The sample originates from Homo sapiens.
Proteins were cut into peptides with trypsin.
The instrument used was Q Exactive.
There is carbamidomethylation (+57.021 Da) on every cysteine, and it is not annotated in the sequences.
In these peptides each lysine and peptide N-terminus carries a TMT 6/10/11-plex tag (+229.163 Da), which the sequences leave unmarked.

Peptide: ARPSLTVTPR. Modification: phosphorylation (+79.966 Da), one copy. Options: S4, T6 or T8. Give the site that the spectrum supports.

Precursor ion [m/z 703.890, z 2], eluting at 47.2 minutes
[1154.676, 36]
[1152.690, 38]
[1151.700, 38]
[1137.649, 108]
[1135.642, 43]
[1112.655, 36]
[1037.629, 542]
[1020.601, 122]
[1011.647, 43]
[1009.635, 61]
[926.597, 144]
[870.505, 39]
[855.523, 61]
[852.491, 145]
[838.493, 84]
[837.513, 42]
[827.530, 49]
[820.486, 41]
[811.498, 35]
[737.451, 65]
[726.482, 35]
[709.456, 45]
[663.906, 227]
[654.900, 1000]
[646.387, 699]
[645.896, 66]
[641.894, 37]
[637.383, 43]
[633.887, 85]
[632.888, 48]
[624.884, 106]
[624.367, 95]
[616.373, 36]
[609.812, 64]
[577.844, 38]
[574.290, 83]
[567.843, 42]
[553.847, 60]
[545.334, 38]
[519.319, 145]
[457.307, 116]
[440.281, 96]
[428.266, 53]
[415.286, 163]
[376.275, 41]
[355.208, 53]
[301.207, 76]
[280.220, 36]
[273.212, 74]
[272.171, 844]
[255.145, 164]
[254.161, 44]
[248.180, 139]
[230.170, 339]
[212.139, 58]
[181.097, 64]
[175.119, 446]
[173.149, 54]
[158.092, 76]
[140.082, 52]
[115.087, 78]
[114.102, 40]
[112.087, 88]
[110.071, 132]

The residue carrying it is T8: ARPSLTVT(ph)PR. On the basis of b6^2 at 428.266 and b6 at 855.523, the site that fits is T8, not T6. What is seen for b6^2 at 428.266 and b6 at 855.523 fits T8 and does not fit S4.

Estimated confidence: 0.99
Assignments: 175.119 y1 | 272.171 y2 | 301.207 b1 | 457.307 b2 | 855.523 b6 | 428.266 b6^2 | 158.092 y1-NH3 | 254.161 y2-H2O | 255.145 y2-NH3 | 355.208 y3-H3PO4 | 852.491 y8-H3PO4 | 440.281 b2-NH3 | 624.367 b4-NH3 | 737.451 b5-NH3 | 837.513 b6-H2O | 838.493 b6-NH3 | 1037.629 b8-H3PO4 | 519.319 b8-H3PO4^2 | 567.843 b9-H3PO4^2 | 273.212 a1 | 827.530 a6 | 654.900 p-H3PO4^2 | 112.087 Imm-R-NH3 | 230.170 whole tag